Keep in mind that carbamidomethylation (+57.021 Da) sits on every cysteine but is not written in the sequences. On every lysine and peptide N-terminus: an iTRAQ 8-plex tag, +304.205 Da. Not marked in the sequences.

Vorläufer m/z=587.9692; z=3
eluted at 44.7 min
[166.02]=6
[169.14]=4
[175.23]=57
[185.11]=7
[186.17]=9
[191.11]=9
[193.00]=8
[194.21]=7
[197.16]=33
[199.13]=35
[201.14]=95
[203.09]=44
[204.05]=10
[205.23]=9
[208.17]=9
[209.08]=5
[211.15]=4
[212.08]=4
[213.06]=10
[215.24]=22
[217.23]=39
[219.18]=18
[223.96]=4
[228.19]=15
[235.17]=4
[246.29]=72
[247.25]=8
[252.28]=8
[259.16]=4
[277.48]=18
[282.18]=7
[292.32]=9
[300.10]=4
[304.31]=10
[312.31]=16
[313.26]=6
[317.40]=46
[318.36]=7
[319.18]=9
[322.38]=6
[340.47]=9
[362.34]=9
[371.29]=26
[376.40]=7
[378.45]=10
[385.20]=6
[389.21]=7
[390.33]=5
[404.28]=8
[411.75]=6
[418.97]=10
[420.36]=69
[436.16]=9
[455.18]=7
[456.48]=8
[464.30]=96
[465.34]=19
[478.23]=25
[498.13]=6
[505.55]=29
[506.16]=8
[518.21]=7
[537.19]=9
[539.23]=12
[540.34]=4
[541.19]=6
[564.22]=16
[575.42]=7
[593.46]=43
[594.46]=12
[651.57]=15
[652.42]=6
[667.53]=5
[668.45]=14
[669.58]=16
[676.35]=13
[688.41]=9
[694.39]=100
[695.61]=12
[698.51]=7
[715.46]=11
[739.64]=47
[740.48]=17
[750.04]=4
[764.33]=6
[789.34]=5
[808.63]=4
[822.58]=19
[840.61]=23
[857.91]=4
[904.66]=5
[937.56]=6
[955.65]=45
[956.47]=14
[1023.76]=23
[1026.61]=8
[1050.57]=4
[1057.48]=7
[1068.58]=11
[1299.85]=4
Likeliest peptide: DFTATDLTEFAAR
Confidence: 0.99
Modified residues: only the fixed ones | Error: -1.7 ppm | Source protein: 3-ketoacyl-CoA thiolase, mitochondrial (Acaa2, P13437)
Peak labels: y1 (175.23), y2-H2O (228.19), y2 (246.29), y3 (317.40), y7++ (404.28), b1 (420.36), y4 (464.30), y4 isotope (465.34), b6++ (478.23), y5-H2O (575.42), y5 (593.46), y5 isotope (594.46), b3 (668.45), y6 (694.39), b4 (739.64), b4 isotope (740.48), b11-H2O++ (750.04), b5-H2O (822.58), b5 (840.61), b6-H2O (937.56), b6 (955.65), b6 isotope (956.47), y9 (1023.76), b7 (1068.58)

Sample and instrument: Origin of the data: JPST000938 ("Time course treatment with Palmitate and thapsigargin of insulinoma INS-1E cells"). Sample species: Rattus rattus. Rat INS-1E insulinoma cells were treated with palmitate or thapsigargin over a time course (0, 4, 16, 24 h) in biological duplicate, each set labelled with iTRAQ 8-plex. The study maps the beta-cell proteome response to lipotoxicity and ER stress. Sample conditions: material: INS-1E insulinoma cells; strain: INS-1E. The sample was digested using trypsin. Mass spectrometer LTQ Orbitrap Velos, fragmentation CID. Fragment m/z values are accurate only to about 0.5.